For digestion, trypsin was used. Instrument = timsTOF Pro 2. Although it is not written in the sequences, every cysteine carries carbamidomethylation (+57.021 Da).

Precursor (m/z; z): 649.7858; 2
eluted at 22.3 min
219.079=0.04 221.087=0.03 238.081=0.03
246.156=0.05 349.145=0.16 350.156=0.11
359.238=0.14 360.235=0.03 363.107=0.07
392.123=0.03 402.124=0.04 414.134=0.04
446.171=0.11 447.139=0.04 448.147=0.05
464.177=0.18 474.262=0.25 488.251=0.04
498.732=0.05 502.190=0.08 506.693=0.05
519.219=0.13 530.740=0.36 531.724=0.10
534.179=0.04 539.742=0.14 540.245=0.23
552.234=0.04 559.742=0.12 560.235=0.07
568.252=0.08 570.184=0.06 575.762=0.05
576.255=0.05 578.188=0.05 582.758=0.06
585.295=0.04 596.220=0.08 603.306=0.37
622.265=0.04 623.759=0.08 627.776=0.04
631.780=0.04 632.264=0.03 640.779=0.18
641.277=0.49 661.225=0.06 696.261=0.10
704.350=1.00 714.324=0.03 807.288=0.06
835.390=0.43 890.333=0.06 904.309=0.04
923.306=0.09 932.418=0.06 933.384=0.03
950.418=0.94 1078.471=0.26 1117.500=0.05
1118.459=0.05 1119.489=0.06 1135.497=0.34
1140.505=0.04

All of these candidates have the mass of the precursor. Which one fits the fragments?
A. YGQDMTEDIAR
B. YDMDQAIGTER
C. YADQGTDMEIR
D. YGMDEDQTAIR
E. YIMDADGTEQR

Which one? A, YGQDMTEDIAR.

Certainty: near certain
Identified fragments:
- 221.087: b2
- 246.156: y2
- 349.145: b3
- 359.238: y3
- 464.177: b4
- 474.262: y4
- 530.740: y9-18^2+
- 539.742: y9^2+
- 559.742: y10-17^2+
- 568.252: y10^2+
- 578.188: b5-17
- 585.295: y5-18
- 603.306: y5
- 640.779: p-18^2+
- 641.277: p-17^2+
- 696.261: b6
- 704.350: y6
- 807.288: b7-18
- 835.390: y7
- 923.306: b8-17
- 932.418: y8-18
- 933.384: y8-17
- 950.418: y8
- 1078.471: y9
- 1117.500: y10-18
- 1118.459: y10-17
- 1135.497: y10